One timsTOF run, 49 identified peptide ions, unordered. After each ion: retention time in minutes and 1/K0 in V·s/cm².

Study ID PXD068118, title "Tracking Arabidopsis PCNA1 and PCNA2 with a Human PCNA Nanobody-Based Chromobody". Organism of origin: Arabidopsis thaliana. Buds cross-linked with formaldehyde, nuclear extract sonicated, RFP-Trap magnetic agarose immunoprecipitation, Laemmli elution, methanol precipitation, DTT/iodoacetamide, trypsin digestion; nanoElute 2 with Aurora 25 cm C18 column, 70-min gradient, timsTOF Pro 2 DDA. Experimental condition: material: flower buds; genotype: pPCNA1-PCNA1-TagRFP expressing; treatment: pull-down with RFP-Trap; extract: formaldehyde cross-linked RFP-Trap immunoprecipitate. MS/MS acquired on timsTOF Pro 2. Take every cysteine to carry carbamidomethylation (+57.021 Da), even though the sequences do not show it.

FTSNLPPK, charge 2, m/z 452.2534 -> 1/K0 0.780, RT 18.6 min
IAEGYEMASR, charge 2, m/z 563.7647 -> 1/K0 0.856, RT 17.4 min
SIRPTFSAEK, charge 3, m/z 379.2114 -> 1/K0 0.760, RT 17.2 min
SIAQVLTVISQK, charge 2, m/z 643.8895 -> 1/K0 0.965, RT 65.6 min
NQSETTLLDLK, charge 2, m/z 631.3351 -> 1/K0 0.940, RT 42.4 min
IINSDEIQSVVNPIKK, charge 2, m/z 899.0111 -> 1/K0 1.200, RT 46.6 min
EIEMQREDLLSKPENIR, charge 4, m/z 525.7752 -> 1/K0 0.830, RT 35.6 min
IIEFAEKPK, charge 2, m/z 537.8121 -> 1/K0 0.879, RT 22.5 min
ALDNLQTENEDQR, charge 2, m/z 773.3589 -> 1/K0 0.996, RT 17.1 min
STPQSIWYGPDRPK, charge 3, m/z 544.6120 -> 1/K0 0.799, RT 29.7 min
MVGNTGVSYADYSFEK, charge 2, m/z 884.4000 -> 1/K0 1.069, RT 40.5 min
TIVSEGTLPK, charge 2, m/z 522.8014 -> 1/K0 0.833, RT 25.4 min
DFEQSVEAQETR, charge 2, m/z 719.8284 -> 1/K0 0.963, RT 22.8 min
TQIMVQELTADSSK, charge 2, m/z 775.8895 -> 1/K0 1.020, RT 39.7 min
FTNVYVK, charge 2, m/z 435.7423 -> 1/K0 0.778, RT 21.6 min
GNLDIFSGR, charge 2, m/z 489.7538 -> 1/K0 0.812, RT 41.4 min
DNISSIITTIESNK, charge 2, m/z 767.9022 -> 1/K0 1.004, RT 67.7 min
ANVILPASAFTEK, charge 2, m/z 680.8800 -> 1/K0 0.965, RT 51.6 min
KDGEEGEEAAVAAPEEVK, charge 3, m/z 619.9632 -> 1/K0 0.874, RT 18.5 min
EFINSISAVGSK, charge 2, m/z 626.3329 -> 1/K0 0.920, RT 39.1 min
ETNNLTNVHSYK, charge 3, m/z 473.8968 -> 1/K0 0.778, RT 15.5 min
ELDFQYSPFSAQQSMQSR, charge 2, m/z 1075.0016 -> 1/K0 1.180, RT 58.6 min
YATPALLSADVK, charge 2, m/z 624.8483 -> 1/K0 0.918, RT 45.4 min
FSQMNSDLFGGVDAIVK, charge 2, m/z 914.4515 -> 1/K0 1.082, RT 69.1 min
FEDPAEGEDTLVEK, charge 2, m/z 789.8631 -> 1/K0 0.997, RT 32.6 min
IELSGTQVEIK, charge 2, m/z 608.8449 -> 1/K0 0.909, RT 37.6 min
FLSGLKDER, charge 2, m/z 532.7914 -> 1/K0 0.887, RT 20.4 min
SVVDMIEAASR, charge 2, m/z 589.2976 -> 1/K0 0.868, RT 54.6 min
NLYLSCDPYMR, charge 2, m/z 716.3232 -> 1/K0 0.967, RT 43.5 min
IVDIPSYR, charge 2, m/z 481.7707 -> 1/K0 0.846, RT 31.8 min
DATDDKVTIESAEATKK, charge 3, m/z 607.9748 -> 1/K0 0.871, RT 15.5 min
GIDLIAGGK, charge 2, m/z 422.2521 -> 1/K0 0.766, RT 32.9 min
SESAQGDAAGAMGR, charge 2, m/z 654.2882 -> 1/K0 0.910, RT 12.7 min
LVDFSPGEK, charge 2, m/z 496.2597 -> 1/K0 0.825, RT 26.3 min
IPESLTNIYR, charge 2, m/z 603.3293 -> 1/K0 0.912, RT 41.6 min
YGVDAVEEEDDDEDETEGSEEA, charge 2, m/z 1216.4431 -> 1/K0 1.209, RT 26.5 min
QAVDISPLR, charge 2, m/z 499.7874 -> 1/K0 0.821, RT 32.2 min
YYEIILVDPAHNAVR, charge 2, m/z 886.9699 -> 1/K0 1.152, RT 55.4 min
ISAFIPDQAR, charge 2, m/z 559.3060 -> 1/K0 0.849, RT 35.0 min
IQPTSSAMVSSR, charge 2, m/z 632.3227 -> 1/K0 0.913, RT 16.9 min
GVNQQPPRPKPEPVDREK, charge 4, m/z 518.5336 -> 1/K0 0.793, RT 11.9 min
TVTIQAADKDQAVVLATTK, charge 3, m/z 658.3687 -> 1/K0 0.920, RT 36.7 min
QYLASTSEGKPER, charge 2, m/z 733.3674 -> 1/K0 1.001, RT 12.9 min
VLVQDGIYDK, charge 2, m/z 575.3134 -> 1/K0 0.872, RT 35.1 min
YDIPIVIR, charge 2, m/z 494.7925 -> 1/K0 0.832, RT 56.3 min
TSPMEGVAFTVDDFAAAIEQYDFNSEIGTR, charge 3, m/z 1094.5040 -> 1/K0 1.094, RT 80.5 min
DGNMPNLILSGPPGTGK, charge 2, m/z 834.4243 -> 1/K0 1.047, RT 54.7 min
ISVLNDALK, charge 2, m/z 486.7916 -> 1/K0 0.816, RT 40.0 min
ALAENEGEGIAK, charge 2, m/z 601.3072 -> 1/K0 0.898, RT 15.9 min